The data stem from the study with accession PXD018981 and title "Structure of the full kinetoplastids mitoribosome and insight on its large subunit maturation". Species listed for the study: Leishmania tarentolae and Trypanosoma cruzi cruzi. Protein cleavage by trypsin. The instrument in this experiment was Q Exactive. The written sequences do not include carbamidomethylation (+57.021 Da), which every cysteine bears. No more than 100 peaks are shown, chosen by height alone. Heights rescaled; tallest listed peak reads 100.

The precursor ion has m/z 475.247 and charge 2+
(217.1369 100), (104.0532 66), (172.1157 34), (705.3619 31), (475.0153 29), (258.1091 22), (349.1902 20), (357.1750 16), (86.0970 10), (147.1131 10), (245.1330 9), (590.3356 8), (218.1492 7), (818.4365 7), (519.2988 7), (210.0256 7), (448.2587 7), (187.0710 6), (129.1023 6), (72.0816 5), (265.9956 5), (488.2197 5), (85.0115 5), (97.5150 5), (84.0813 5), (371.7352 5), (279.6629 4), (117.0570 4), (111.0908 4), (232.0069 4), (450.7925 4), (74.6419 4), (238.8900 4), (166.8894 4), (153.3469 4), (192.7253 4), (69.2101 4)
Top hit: MLDAAVMAK
Conf.: 99%
Formula: C40H72N10O12S2
Calculated mass: 948.4773 Da
Share of listed intensity explained: 71%
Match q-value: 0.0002
Precursor neutral mass: 948.479 Da
Residues whose order the peaks leave open: none
Ions assigned:
ion	m/z
Imm-V	72.0816
Imm-K-NH3	84.0813
Imm-L/I	86.0970
Imm-M	104.0532
y1-H2O	129.1023
y1	147.1131
int(DA)	187.0710
a2	217.1369
y2	218.1492
b2	245.1330
int(DAA)	258.1091
y3	349.1902
int(DAAV)	357.1750
y4	448.2587
y5	519.2988
y6	590.3356
y7	705.3619
y8	818.4365